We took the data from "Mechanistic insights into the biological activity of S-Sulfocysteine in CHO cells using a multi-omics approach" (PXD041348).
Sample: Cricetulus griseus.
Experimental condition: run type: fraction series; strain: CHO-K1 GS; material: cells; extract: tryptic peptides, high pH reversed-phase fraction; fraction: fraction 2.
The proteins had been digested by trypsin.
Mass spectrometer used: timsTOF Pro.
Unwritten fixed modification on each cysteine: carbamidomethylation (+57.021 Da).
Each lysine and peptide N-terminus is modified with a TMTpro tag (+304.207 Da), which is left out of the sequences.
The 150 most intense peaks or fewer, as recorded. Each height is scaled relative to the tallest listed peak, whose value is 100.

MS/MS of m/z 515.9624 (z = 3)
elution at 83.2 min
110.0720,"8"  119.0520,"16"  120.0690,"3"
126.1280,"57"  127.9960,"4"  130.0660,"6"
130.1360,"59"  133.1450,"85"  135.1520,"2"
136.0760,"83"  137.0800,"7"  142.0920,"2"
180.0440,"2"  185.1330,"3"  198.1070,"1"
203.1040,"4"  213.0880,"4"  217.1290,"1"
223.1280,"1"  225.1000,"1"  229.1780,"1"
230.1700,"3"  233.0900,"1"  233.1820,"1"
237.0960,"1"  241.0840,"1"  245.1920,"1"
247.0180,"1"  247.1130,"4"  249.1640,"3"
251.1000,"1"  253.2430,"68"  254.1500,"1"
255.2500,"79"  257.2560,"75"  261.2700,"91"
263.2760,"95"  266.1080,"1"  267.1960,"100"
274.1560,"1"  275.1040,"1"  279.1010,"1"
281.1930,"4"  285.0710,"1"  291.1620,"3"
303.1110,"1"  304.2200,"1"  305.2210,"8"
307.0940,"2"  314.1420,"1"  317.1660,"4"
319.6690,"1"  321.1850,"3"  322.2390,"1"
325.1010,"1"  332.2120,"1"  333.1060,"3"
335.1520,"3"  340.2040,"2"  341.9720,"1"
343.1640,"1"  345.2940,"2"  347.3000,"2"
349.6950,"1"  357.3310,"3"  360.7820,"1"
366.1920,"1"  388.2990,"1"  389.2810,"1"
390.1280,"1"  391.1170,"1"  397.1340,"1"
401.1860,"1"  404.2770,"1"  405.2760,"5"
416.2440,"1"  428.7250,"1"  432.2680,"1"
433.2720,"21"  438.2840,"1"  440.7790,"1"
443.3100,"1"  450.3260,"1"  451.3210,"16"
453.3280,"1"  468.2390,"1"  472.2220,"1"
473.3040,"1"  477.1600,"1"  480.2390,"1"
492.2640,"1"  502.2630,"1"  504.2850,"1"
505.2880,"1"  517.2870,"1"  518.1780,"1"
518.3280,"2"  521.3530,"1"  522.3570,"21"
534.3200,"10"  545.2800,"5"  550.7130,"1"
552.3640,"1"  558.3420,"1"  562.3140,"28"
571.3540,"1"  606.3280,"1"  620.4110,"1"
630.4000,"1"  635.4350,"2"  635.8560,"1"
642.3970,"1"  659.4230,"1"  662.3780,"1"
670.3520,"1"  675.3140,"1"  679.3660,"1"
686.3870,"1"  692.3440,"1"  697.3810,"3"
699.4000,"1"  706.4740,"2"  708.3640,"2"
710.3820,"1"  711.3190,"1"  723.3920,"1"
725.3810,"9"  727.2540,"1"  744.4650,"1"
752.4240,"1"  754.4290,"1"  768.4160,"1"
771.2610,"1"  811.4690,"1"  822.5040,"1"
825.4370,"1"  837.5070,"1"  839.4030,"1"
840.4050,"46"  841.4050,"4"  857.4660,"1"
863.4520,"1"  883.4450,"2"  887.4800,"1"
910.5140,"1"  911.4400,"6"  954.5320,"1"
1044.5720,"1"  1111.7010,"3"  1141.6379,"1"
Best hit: QEYDALAK
Confidence in the match: 99%
Modified residues: only the fixed ones
Calculated mass: 1544.8696 Da
Precursor error: -2.7 ppm
Neutral mass: 1544.865 Da
Marked peaks: tag reporter = 133.1450; imm Y = 136.0760; tag reporter = 130.1360; tag reporter = 126.1280; b4 = 840.4050; b2 = 562.3140; y2 = 522.3570; b1 = 433.2720; y1 = 451.3210; a2 = 534.3200; b3 = 725.3810; imm Y isotope = 137.0800; b5 = 911.4400; a1 = 405.2760; b2-NH3 = 545.2800; b4 isotope = 841.4050; a3 = 697.3810; y3 = 635.4350; y4 = 706.4740; a5 = 883.4450; tag reporter = 135.1520